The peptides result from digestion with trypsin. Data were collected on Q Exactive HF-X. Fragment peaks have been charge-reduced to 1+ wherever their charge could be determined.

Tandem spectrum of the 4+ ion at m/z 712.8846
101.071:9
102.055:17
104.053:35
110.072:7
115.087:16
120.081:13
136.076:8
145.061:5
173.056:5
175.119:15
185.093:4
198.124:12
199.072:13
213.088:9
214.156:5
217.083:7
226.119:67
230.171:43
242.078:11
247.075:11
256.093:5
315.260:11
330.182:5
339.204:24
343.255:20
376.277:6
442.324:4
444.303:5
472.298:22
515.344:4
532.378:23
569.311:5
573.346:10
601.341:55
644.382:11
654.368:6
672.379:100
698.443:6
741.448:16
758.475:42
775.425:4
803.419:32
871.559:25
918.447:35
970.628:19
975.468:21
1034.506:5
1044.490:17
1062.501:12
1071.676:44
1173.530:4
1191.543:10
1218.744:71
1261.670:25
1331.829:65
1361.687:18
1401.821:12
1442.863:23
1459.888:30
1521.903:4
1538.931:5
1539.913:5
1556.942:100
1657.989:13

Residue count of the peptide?
Length: 21 residues.

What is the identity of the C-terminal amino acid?
R, that is, arginine.

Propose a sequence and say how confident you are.
[+229.1629]-IEEAMDGSETPQLFTVLPEK[+229.1629]R
How sure: confident
Other possibilities: none close

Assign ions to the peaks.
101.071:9 [Q immonium]
102.055:17 [E immonium]
104.053:35 [M immonium]
110.072:7 [?]
115.087:16 [?]
120.081:13 [F immonium]
136.076:8 [?]
145.061:5 [int. GS]
173.056:5 [int. DG]
175.119:15 [y1]
185.093:4 [?]
198.124:12 [int. PQ-CO]
199.072:13 [int. SE-H2O]
213.088:9 [?]
214.156:5 [?]
217.083:7 [int. SE]
226.119:67 [int. PQ]
230.171:43 [whole tag]
242.078:11 [?]
247.075:11 [int. MD]
256.093:5 [?]
315.260:11 [a1]
330.182:5 [?]
339.204:24 [int. PQL]
343.255:20 [b1]
376.277:6 [?]
442.324:4 [?]
444.303:5 [a2]
472.298:22 [b2]
515.344:4 [?]
532.378:23 [y2]
569.311:5 [?]
573.346:10 [a3]
601.341:55 [b3]
644.382:11 [a4]
654.368:6 [b4-H2O]
672.379:100 [b4]
698.443:6 [?]
741.448:16 [y4-NH3]
758.475:42 [y4]
775.425:4 [a5]
803.419:32 [b5]
871.559:25 [y5]
918.447:35 [b6]
970.628:19 [y6]
975.468:21 [b7]
1034.506:5 [a8]
1044.490:17 [b8-H2O]
1062.501:12 [b8]
1071.676:44 [y7]
1173.530:4 [b9-H2O]
1191.543:10 [b9]
1218.744:71 [y8]
1261.670:25 [?]
1331.829:65 [y9]
1361.687:18 [?]
1401.821:12 [?]
1442.863:23 [y10-NH3]
1459.888:30 [y10]
1521.903:4 [?]
1538.931:5 [y11-H2O]
1539.913:5 [y11-NH3]
1556.942:100 [y11]
1657.989:13 [y12]

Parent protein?
Splicing factor 3B subunit 2 (SF3B2, Q13435), residues 771 to 791.